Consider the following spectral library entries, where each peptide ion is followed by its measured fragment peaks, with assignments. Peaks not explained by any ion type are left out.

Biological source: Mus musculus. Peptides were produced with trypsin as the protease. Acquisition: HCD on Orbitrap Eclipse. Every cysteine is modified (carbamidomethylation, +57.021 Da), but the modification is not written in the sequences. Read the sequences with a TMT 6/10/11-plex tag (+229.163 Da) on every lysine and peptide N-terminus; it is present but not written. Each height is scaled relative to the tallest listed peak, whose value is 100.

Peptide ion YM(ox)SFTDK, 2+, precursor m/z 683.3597
120.081(6.0%) immonium F
136.076(7.6%) immonium Y
230.170(100.0%) whole tag
365.239(44.7%) a1
376.276(38.0%) y1
393.234(13.1%) b1
476.271(7.3%) b2-CH4SO
491.303(7.8%) y2
563.303(6.4%) b3-CH4SO
592.351(5.8%) y3
651.361(18.5%) parent-CH4SO^2
710.372(4.0%) b4-CH4SO
739.420(7.8%) y4
811.420(2.4%) b5-CH4SO
826.450(5.7%) y5
909.489(7.3%) y6-CH4SO
926.446(8.6%) b6-CH4SO
Reliability: 99%

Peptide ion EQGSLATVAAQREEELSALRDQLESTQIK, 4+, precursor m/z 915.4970
230.170(100.0%) whole tag
331.218(15.8%) a1
359.212(28.2%) b1
376.275(62.0%) y1
459.276(5.9%) a2
487.271(13.1%) b2
489.359(22.2%) y2
544.293(8.7%) b3
617.418(10.6%) y3
631.324(22.9%) b4
718.465(9.2%) y4
721.401(6.0%) b12^2
744.409(18.2%) b5
805.497(18.7%) y5
815.445(21.8%) b6
850.443(6.1%) b14^2
850.946(8.3%) b14^2 iso1
898.482(15.1%) b7-H2O
907.514(6.0%) y14-NH3^2
911.244(5.7%) parent-NH3^4
911.494(15.6%) parent-NH3^4 iso1
911.743(9.3%) parent-NH3^4 iso2
934.540(11.2%) y6
1015.023(8.0%) b17^2
1050.541(7.4%) b18^2
1051.042(11.5%) b18^2 iso1
1086.591(12.2%) b9
1157.630(5.9%) b10
1158.631(6.3%) b10 iso1
1175.681(5.6%) y8
Reliability: 99%